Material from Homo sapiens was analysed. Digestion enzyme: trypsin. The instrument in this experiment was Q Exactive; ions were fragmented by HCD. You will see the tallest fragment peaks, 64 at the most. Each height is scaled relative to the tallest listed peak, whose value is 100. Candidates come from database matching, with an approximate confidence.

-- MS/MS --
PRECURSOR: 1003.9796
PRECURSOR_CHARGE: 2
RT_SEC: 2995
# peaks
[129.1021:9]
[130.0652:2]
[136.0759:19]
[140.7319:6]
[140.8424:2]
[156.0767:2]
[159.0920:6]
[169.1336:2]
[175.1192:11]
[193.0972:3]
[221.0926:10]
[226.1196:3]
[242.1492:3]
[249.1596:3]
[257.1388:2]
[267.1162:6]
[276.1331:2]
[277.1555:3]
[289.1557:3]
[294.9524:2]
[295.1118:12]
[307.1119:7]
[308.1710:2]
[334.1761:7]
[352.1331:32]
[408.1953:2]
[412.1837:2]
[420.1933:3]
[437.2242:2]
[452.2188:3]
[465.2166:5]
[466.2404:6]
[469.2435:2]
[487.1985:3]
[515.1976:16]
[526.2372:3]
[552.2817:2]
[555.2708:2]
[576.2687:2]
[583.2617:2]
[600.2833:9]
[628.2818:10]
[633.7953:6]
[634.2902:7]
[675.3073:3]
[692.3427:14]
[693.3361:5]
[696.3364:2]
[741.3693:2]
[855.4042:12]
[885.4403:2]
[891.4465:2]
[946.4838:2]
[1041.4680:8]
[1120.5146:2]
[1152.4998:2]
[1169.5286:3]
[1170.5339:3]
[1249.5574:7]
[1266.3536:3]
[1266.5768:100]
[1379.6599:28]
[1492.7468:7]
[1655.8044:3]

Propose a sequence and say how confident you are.
GYMYILPQGEYPEYQR
Posterior probability: 99%

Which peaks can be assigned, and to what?
Imm-Y 136.08, y1 175.12, a2 193.10, b2 221.09, int. PQ 226.12, int. YI-28 249.16, int. YM-28 267.12, int. YI 277.16, int. YM 295.11, b3 352.13, int. MYI 408.20, int. PQGE 412.18, y3 466.24, a4 487.20, b4 515.20, y9-18^2 576.27, a5 600.28, b5 628.28, y10^2 633.80, y5-17 675.31, y5 692.34, b6 741.37, y6 855.40, y8 1041.47, y9-17 1152.50, y9 1169.53, y9 13C 1170.53, y10-17 1249.56, y10 1266.58, y11 1379.66, y12 1492.75, y13 1655.80

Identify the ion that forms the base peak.
The ion y10 accounts for m/z 1266.5768: the last 10 residues (PQGEYPEYQR), charge 1+.